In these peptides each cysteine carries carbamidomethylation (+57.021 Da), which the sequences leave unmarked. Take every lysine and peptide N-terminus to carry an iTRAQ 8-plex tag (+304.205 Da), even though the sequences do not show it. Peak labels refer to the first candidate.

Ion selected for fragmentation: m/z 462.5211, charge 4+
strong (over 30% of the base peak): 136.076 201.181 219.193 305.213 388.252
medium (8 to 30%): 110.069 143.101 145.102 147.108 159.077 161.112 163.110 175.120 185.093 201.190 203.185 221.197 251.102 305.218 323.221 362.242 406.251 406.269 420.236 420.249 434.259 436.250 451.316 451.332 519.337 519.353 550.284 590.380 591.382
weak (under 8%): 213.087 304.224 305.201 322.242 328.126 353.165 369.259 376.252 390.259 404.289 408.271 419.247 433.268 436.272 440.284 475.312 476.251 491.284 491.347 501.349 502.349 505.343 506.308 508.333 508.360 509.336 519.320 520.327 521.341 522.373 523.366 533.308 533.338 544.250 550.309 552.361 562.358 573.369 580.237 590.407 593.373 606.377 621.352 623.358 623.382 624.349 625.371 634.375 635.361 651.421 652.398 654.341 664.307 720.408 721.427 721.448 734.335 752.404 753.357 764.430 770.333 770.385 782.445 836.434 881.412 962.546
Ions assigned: whole tag 305.213 | y1 451.316 | y5^2 420.249 | y3-H2O 591.382 | y3^2 305.201 | y4-H2O 720.408 | b1 491.284 | y9^2 635.361 | y2 552.361
Assignment: WSFLAVTEGTK - probable
Chemical formula: C72[13C]14H135N19[15N]2O23; Precursor mass error: +5.6 ppm; Explained intensity: 11%; Bond coverage: 6 of 10; Order not shown by the fragments: F3-V6, T7-E8

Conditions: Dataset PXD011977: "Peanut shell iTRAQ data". Sample species: Arachis hypogaea. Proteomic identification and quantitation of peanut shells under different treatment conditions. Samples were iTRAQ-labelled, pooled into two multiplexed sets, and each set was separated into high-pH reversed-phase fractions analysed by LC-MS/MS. Recorded for this sample: run type: fraction series; material: shell; extract: high-pH reversed-phase peptide fraction; itraq channels: mixed treatment conditions. The peptides come from proteins digested with trypsin. Spectra from TripleTOF 5600.